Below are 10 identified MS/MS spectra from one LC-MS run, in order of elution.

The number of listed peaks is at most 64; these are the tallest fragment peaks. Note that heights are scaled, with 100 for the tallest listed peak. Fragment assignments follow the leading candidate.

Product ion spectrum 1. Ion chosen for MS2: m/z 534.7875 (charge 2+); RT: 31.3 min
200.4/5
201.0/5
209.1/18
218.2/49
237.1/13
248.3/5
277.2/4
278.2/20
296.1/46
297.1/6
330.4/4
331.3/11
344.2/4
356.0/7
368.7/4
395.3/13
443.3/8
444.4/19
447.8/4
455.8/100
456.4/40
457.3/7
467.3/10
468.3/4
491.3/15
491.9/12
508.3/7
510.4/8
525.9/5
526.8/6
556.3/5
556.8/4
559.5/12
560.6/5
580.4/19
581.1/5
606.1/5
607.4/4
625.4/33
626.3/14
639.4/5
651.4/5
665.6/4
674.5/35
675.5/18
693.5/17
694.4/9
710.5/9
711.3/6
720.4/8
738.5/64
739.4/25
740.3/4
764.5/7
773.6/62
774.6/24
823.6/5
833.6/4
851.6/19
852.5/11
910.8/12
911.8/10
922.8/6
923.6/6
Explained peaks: 218.2 = y2 +AK, 331.3 = y3 +I, 444.4 = y4 +L, 559.5 = y5 +D, 674.5 = y6 +D, 773.6 = y7 +V, 910.8 = y8 +H, 455.8 = y8(2+), 491.3 = y9(2+) +A, 296.1 = b3 +SAH, 395.3 = b4 +V, 510.4 = b5 +D, 625.4 = b6 +D, 738.5 = b7 +L, 851.6 = b8 +I, 922.8 = b9 +A, 200.4 = y2-H2O, 278.2 = b3-H2O, 720.4 = b7-H2O, 833.6 = b8-H2O, 710.5 = a7, 823.6 = a8, 560.6 = y5+i, 626.3 = b6+i, 675.5 = y6+i, 739.4 = b7+i, 774.6 = y7+i, 852.5 = b8+i
Candidates: {"SAHVDDLIAK": "very strong"}

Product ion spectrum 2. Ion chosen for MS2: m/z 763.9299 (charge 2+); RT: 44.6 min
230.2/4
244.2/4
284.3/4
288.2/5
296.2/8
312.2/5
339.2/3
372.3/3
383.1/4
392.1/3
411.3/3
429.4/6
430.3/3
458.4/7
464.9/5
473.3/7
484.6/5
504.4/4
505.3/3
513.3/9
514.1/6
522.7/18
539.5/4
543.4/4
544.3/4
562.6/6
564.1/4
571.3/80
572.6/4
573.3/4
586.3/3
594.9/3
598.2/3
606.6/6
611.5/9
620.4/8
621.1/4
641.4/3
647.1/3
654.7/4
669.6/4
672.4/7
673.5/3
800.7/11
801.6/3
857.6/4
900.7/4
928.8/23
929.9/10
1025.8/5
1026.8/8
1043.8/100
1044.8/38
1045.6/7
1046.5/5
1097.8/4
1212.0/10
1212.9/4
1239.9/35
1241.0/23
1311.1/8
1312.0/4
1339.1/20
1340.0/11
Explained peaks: 484.6 = y5, 458.4 = b4, 800.7 = b7 +ITQ, 857.6 = b8 +G, 928.8 = b9 +A, 1043.8 = b10 +D, 522.7 = b10(2+), 571.3 = b11(2+) +P, 1239.9 = b12 +V, 1339.1 = b13 +V, 654.7 = b6-H2O, 1025.8 = b10-H2O, 1026.8 = b10-NH3, 611.5 = b12-H2O(2+), 900.7 = a9, 801.6 = b7+i, 929.9 = b9+i, 1044.8 = b10+i, 1241.0 = b12+i, 1340.0 = b13+i
Candidates: {"RTTVITQGADPVVVA": "very strong"}

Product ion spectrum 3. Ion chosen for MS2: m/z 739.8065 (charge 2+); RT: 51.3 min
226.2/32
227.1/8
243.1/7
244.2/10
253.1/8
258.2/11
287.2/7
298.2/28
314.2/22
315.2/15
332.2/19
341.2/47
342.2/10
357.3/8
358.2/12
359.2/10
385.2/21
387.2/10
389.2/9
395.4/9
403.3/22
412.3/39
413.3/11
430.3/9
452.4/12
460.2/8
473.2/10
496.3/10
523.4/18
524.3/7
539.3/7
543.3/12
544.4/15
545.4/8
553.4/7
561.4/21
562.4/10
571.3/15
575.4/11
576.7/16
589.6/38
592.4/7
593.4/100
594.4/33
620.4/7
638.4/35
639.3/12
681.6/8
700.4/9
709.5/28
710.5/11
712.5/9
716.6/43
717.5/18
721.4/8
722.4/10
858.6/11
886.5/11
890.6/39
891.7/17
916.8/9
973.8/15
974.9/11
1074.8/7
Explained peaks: 253.1 = y2 +AY, 496.3 = y4 +QD, 593.4 = y5 +P, 722.4 = y6 +E, 890.6 = y8 +PA, 332.2 = b3 +ESD, 403.3 = b4 +A, 886.5 = b8, 314.2 = b3-H2O, 385.2 = b4-H2O, 571.3 = b5-H2O, 561.4 = a5, 594.4 = y5+i, 891.7 = y8+i
Candidates: {"ESDAWPAEPQDAY": "very strong"}

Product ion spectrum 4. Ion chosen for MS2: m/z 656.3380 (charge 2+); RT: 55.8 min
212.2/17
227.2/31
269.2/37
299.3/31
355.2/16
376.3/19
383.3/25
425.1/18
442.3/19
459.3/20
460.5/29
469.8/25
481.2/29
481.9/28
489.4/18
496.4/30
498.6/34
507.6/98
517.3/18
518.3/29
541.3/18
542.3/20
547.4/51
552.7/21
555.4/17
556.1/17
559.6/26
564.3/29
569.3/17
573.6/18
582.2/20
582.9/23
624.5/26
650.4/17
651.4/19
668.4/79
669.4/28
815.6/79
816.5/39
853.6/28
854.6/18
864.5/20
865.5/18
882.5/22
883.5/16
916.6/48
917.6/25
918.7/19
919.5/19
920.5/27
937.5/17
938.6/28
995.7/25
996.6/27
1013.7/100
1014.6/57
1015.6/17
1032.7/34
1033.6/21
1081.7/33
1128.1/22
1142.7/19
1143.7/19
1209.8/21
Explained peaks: 269.2 = y2 +HL, 383.3 = y3 +N, 496.4 = y4 +L, 668.4 = y6 +GD, 815.6 = y7 +F, 916.6 = y8 +T, 1013.7 = y9 +P, 507.6 = y9(2+), 299.3 = b3 +LAN, 650.4 = y6-H2O, 651.4 = y6-NH3, 996.6 = y9-NH3, 669.4 = y6+i, 917.6 = y8+i, 1014.6 = y9+i
Candidates: {"LANPTFGDLNHL": "very strong"}

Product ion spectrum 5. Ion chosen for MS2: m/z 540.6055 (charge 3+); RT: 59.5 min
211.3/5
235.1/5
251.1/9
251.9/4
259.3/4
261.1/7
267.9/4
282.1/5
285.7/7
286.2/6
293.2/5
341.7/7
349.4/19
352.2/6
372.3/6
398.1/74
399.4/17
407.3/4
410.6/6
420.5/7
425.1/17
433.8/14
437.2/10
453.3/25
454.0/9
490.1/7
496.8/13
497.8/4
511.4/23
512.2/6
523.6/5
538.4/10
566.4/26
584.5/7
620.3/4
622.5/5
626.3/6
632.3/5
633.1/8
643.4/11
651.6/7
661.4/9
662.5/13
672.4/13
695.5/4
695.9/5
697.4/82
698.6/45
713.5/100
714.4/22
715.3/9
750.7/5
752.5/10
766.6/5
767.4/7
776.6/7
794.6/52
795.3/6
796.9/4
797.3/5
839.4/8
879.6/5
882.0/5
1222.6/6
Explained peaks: 511.4 = y4, 626.3 = y5 +D, 713.5 = y6 +S, 697.4 = b6, 349.4 = b6(2+), 794.6 = b7 +P, 695.5 = y6-H2O, 453.3 = y8-H2O(2+), 398.1 = y3 or b7(2+), 512.2 = y4+i, 698.6 = b6+i, 714.4 = y6+i
Candidates: {"IFHPSDPLSDLHLE": "very strong"}

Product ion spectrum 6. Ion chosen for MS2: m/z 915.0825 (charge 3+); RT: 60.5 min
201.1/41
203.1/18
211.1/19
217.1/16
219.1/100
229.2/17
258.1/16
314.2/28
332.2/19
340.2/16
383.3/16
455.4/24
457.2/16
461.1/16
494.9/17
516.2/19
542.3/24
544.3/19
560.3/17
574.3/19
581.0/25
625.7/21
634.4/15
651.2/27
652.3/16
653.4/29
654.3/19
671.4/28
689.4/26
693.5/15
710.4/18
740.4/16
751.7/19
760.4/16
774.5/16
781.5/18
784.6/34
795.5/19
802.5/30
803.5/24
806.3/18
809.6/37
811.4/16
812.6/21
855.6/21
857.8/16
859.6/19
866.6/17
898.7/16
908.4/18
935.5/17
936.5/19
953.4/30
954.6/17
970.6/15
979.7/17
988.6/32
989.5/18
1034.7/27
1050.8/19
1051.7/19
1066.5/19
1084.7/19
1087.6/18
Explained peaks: 219.1 = y2 +AE, 332.2 = y3 +I, 229.2 = b2 +EV, 560.3 = b5 +EDS, 689.4 = b6 +E, 802.5 = b7 +L, 988.6 = b9 +AD, 1087.6 = b10 +V, 211.1 = b2-H2O, 340.2 = b3-H2O, 455.4 = b4-H2O, 542.3 = b5-H2O, 671.4 = b6-H2O, 201.1 = a2, 784.6 = y16-H2O(2+) or b7-H2O, 989.5 = b9+i
Candidates: {"EVEDSELADVAAVSAGNNHEVGSMIAE": "strong"}

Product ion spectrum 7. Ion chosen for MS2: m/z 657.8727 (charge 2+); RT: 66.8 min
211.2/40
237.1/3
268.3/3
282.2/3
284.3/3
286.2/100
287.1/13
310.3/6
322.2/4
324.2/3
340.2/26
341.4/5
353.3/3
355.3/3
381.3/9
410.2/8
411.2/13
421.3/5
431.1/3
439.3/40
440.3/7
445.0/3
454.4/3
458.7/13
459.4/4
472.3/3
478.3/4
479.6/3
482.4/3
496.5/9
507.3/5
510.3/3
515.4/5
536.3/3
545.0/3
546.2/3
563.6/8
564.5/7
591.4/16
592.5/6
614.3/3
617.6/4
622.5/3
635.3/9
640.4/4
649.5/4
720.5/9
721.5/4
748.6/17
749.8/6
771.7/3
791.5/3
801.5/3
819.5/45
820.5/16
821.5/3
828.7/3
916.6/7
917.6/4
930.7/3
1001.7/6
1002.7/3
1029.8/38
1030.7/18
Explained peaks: 286.2 = y3 +PIG, 496.5 = y5 +PL, 340.2 = b3 +DSH, 439.3 = b4 +V, 536.3 = b5 +P, 635.3 = b6 +V, 748.6 = b7 +L, 819.5 = b8 +A, 916.6 = b9 +P, 1029.8 = b10 +L, 268.3 = y3-H2O, 381.3 = y4-H2O, 591.4 = y12-H2O(2+), 322.2 = b3-H2O, 421.3 = b4-H2O, 801.5 = b8-H2O, 411.2 = a4, 720.5 = a7, 791.5 = a8, 1001.7 = a10, 440.3 = b4+i, 749.8 = b7+i, 820.5 = b8+i, 917.6 = b9+i, 1030.7 = b10+i
Candidates: {"DSHVPVLAPLPIG": "very strong"}

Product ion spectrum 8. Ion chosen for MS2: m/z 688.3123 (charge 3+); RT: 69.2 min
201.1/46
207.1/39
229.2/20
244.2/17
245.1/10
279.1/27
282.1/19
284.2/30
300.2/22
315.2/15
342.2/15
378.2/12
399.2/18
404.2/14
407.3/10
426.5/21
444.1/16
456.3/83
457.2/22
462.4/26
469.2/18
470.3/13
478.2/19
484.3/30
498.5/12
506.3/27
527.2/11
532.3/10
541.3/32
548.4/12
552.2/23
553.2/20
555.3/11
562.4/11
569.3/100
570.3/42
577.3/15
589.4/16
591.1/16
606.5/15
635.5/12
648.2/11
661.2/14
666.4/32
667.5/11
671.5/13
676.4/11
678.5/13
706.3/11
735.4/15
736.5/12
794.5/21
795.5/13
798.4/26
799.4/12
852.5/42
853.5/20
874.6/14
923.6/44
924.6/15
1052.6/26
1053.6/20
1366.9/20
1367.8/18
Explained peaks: 207.1 = y2 +ST, 456.3 = b4, 569.3 = b5 +I, 666.4 = b6 +P, 852.5 = b7 +W, 923.6 = b8 +A, 1052.6 = b9 +E, 562.4 = b10(2+) +A, 591.1 = b11(2+) +G, 541.3 = a5, 457.2 = b4+i, 570.3 = b5+i, 667.5 = b6+i, 853.5 = b7+i, 924.6 = b8+i, 1053.6 = b9+i
Candidates: {"NPEDIPWAEAGADYVVEST": "strong"}

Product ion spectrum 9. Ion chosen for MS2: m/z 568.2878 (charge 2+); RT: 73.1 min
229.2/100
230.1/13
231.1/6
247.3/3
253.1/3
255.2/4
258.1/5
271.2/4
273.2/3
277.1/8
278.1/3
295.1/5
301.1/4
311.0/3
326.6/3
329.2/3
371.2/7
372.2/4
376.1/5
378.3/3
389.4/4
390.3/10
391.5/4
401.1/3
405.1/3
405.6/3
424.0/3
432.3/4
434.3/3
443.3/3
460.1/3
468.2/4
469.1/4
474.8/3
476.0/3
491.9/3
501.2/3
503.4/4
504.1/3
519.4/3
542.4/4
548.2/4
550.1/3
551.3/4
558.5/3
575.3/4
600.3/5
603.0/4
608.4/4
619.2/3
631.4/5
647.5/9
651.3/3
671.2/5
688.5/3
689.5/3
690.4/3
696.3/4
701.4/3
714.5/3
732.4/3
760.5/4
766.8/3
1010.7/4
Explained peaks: 229.2 = y2 +PL, 277.1 = b2 +M(ox)E, 390.3 = b3 +L, 503.4 = b4 +I, 689.5 = b6 +DA, 760.5 = b7 +A, 600.3 = b5-H2O
Candidates: {"M(ox)ELIDAAFPL": "very strong"}

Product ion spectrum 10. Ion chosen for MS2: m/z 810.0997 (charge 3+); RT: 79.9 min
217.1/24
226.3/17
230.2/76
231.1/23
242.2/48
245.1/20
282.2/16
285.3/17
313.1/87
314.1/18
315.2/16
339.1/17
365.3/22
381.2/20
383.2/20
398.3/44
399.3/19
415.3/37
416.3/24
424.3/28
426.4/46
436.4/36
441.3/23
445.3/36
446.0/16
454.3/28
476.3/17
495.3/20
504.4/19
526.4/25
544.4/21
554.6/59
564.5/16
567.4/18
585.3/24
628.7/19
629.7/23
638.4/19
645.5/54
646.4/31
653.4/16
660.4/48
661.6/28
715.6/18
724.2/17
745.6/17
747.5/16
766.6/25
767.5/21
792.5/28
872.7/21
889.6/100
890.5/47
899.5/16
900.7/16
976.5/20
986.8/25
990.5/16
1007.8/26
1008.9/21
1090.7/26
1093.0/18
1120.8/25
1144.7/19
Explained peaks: 230.2 = y2 +PN, 415.3 = y4 +GK, 544.4 = y5 +E, 645.5 = y6 +T, 792.5 = y7 +F, 889.6 = y8 +P, 445.3 = y8(2+), 976.5 = y9 +S, 1090.7 = y10 +N, 242.2 = b3 +AGL, 426.4 = b5 +AL, 1007.8 = b11, 1120.8 = b12 +L, 526.4 = y5-H2O, 1144.7 = y11-NH3, 285.3 = a4, 890.5 = y8+i, 1008.9 = b11+i
Candidates: {"AGLALQPIATALFANSPFTEGKPN": "very strong"}

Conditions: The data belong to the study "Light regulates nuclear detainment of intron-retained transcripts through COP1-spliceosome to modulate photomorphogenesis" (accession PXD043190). Sample organism: Arabidopsis thaliana. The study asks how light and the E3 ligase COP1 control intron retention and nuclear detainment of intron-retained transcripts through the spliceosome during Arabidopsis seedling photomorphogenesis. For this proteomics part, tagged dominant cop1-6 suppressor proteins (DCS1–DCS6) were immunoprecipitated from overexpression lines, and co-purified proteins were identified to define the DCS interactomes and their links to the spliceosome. Sample details: genotype: DCS4 overexpression (Flag tag); treatment: immunoprecipitation bait DCS4 (Flag tag). The protease here was trypsin. MS2 spectra: HCD, acquired on Orbitrap Fusion. Fragment tolerance: 0.5 m/z.